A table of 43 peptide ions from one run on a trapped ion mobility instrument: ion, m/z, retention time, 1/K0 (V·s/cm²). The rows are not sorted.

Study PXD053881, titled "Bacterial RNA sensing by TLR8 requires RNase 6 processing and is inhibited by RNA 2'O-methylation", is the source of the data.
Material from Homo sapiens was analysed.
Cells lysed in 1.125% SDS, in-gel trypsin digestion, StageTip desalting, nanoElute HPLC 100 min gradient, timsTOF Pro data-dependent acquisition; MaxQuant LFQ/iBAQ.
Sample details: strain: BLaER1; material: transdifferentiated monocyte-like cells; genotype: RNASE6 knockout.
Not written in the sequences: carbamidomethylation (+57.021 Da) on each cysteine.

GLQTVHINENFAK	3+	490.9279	38.9	0.816
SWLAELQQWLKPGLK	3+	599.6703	90.3	0.857
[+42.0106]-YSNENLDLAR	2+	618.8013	26.2	0.937
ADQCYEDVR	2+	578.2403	12.1	0.879
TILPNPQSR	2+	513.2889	24.7	0.850
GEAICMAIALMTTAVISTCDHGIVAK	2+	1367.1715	95.1	1.542
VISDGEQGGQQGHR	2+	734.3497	4.2	1.016
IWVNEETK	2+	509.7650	21.9	0.835
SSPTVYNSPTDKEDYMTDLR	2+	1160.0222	48.1	1.281
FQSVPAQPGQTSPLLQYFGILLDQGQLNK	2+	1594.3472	95.2	1.471
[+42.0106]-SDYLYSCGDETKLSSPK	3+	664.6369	45.9	0.860
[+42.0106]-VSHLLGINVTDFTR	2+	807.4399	81.2	1.055
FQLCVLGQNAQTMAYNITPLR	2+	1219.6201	86.1	1.302
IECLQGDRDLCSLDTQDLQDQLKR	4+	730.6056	64.2	0.932
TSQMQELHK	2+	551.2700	7.1	0.843
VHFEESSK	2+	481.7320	6.5	0.813
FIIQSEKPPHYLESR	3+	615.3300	41.1	0.908
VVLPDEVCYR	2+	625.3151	48.4	0.928
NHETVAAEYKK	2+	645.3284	4.3	0.961
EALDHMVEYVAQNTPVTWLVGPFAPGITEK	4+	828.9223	94.6	0.911
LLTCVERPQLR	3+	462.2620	34.5	0.788
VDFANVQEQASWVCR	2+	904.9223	67.5	1.100
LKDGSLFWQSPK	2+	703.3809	45.3	1.000
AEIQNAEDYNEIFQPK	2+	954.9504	62.5	1.113
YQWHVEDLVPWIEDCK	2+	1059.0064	86.0	1.180
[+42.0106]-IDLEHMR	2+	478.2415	12.6	0.841
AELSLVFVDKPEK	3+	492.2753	56.7	0.814
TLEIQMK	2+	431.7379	28.8	0.778
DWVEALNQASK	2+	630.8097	61.7	0.923
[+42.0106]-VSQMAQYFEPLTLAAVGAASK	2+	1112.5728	93.2	1.236
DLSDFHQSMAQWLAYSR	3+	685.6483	82.8	0.845
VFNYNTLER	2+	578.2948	39.8	0.891
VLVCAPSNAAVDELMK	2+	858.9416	69.9	1.093
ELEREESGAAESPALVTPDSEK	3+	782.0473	34.8	1.026
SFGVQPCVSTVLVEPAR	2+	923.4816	69.7	1.118
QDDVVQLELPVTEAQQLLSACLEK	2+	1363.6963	93.6	1.468
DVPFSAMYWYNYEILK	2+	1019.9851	90.8	1.161
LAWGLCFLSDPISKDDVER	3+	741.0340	84.5	0.899
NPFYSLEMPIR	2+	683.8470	74.8	0.955
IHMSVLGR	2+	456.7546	24.0	0.805
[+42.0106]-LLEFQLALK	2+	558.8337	88.7	0.887
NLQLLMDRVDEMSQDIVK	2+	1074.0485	86.2	1.243
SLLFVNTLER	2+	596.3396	70.0	0.896